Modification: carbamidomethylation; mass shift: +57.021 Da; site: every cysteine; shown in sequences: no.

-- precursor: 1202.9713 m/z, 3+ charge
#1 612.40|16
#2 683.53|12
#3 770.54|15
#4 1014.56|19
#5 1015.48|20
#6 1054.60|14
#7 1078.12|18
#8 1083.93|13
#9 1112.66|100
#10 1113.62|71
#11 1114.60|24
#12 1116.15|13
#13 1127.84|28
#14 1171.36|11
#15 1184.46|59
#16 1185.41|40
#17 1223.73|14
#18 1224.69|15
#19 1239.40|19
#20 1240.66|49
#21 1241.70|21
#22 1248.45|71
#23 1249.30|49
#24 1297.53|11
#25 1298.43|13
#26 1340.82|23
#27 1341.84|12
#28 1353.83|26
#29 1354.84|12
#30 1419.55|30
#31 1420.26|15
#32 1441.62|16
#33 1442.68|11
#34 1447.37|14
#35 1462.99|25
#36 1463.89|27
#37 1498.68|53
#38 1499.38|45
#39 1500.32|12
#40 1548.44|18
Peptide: YVIHVASPFPTQTPKEESELIQPAVEGTQAVLK
Match probability: 0.90
Mods: none | Molecular formula: C164H260N40O51 | Precursor error: -1.7 ppm | Share of listed intensity explained: 67% | Bond coverage: 9 of 32 | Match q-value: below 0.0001 | Measured neutral mass: 3605.892 Da | Order not shown by the fragments: Y1-V5, P8-F9, P10-Q12, T13-L20, A24-K33
Identified fragments:
612.40 → b5
683.53 → b6
770.54 → b7
1014.56 → b9
1015.48 → y10
1083.93 → y20++ or b30+++
1112.66 → y11
1113.62 → y11 isotope
1127.84 → b20++
1184.46 → b21++
1223.73 → y12-NH3
1239.40 → b22-H2O++
1240.66 → y12
1241.70 → y12 isotope
1248.45 → b22++ or y23++
1297.53 → y24++
1340.82 → b12
1341.84 → b12 isotope
1353.83 → y13
1354.84 → y13 isotope
1419.55 → y26++
1462.99 → y27++
1498.68 → y28++

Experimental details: The sample under study is from Magallana gigas. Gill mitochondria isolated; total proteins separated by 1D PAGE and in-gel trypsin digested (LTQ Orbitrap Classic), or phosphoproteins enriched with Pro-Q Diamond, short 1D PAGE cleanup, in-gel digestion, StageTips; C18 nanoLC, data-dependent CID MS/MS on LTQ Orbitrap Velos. Digestion protease: trypsin. Fragment m/z values are accurate only to about 0.5.